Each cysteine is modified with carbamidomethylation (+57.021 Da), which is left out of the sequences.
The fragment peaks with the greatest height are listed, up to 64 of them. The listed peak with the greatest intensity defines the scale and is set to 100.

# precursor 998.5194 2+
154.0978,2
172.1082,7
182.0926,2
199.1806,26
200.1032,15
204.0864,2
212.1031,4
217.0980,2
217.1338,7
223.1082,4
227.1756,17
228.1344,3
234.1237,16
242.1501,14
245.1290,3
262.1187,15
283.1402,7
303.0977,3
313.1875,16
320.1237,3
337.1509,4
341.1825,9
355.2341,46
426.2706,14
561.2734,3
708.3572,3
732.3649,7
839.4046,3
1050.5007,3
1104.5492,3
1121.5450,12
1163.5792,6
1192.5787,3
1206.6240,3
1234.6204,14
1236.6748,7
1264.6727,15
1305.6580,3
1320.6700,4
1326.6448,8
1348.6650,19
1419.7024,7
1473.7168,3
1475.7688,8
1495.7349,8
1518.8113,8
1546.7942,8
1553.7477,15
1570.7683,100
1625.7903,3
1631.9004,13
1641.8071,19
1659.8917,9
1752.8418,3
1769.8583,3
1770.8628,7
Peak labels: y2+ at 223.1082, y3+ at 337.1509, y7+ at 732.3649, y11+ at 1163.5792, y12+ at 1326.6448, y13+ at 1473.7168, y14+ at 1570.7683, y15+ at 1641.8071, y16+ at 1769.8583, b2+ at 227.1756, b3+ at 355.2341, b4+ at 426.2706, b11+ at 1264.6727, b13+ at 1475.7688, b14+ at 1546.7942, b15+ at 1659.8917, y3-NH3+ at 320.1237, y14-NH3+ at 1553.7477, y16-NH3+ at 1752.8418, a2+ at 199.1806, a11+ at 1236.6748, a14+ at 1518.8113, a15+ at 1631.9004, internal QA-CO at 172.1082, internal QA at 200.1032, internal PN at 212.1031, internal PF-CO at 217.1338, internal LN at 228.1344, internal NF-CO at 234.1237, internal LQ at 242.1501, internal PF at 245.1290, internal NF at 262.1187, internal PNA at 283.1402, internal LQA at 313.1875
Possible peptides:
1. ILQAPFYTRSSPNALNFG | 99%
PTMs: none; Elemental formula: C92H138N24O26; Precursor mass error: +1.4 ppm; Source protein: Endothelin-converting enzyme 1 (Ece1, Q4PZA2); Location: 581-598; Taxon: Mus musculus; Order not fixed by the main ion series: T8-S11, P12-N13, F17-G18

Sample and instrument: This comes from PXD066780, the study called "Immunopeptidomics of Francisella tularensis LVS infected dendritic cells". Keep in mind that nobody digested this sample with a protease before measuring it. These spectra were measured on Q Exactive.